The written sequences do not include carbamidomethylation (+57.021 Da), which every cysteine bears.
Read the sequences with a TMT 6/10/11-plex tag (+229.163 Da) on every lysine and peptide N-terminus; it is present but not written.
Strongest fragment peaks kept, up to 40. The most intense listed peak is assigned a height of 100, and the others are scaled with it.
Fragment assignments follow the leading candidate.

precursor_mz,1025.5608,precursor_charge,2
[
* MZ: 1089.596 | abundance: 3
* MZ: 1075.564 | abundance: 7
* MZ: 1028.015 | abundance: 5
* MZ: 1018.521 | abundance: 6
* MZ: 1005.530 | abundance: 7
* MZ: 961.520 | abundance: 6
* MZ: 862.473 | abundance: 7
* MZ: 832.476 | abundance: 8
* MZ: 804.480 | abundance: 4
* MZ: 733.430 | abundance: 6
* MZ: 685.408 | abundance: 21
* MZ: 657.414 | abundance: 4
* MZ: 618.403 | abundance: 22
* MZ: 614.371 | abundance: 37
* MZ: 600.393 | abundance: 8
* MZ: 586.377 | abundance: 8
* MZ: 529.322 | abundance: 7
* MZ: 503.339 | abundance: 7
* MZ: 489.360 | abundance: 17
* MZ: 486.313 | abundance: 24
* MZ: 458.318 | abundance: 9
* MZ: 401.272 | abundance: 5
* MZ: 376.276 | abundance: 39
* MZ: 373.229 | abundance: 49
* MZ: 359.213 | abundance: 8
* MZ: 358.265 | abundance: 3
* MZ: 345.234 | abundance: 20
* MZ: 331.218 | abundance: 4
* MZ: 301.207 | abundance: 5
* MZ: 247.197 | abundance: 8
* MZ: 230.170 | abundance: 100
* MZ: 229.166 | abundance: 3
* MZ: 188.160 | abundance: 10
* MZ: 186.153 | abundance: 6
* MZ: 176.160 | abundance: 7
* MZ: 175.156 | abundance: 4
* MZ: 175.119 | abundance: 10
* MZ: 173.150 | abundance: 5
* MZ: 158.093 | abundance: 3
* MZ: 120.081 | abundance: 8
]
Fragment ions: imm(F) (120.081), tag ion (230.170), a1 (345.234), y1-H2O (358.265), b1 (373.229), y1 (376.276), a2 (458.318), b2 (486.313), y2 (489.360), a3 (586.377), y3-H2O (600.393), b3 (614.371), y3 (618.403), a4 (657.414), b4 (685.408), y4 (733.430), a5 (804.480), b5 (832.476), y5 (862.473), b6 (961.520), b7 (1075.564), y7 (1089.596)
Peptide matches: {"E[Methyl]LQAFENIEDEIK": "90%"}
Cleavages seen: 12 of 12
Residues the ladder does not order: none

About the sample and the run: The sample analysed here came from Mus musculus. Recorded for this sample: strain: C57BL/6 background; material: tibialis anterior muscle; health: mixed: healthy and Duchenne muscular dystrophy models; time: 16 weeks of age; multiplexed genotypes: wild type, mdx, mdx52 (3 mice each); fraction: IEF fraction 25. Proteolysis was carried out with trypsin. Acquired on Q Exactive with HCD.